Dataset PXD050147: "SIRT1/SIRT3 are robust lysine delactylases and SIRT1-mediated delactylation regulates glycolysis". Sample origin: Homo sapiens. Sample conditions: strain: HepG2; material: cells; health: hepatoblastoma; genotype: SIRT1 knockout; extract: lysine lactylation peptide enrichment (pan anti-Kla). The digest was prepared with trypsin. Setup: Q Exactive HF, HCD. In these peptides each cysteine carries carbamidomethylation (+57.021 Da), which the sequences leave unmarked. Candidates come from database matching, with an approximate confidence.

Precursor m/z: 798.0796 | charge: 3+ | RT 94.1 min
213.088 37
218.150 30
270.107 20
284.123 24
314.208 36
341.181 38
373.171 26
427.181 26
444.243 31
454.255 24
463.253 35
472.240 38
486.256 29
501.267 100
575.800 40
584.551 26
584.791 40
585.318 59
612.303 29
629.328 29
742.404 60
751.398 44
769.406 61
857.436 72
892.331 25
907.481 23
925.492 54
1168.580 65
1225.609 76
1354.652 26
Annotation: 218.150 -> y2 +AK, 444.243 -> y4 +PE, 501.267 -> y5 +G, 629.328 -> y6 +Q, 742.404 -> y7 +L, 857.436 -> y8 +D, 1168.580 -> y11 +PDV, 584.791 -> y11(2+), 1225.609 -> y12 +G, 1354.652 -> y13 +E, 314.208 -> b2 +IK[Lactyl], 486.256 -> b4 +GD, 585.318 -> b5 +V, 769.406 -> b7 +PS, 925.492 -> b9 +VG, 463.253 -> b9(2+), 612.303 -> y6-NH3, 751.398 -> b7-H2O, 907.481 -> b9-H2O, 454.255 -> b9-H2O(2+), 575.800 -> b11-NH3(2+), 213.088 -> PD internal, 270.107 -> GPD internal, 284.123 -> EGP internal, 341.181 -> PSVG internal, 373.171 -> K[Lactyl]GD internal, 427.181 -> PDVD internal, 472.240 -> K[Lactyl]GDV internal
Top candidate: IK[Lactyl]GDVPSVGLEGPDVDLQGPEAK (75%)
Precursor neutral mass: 2391.217 Da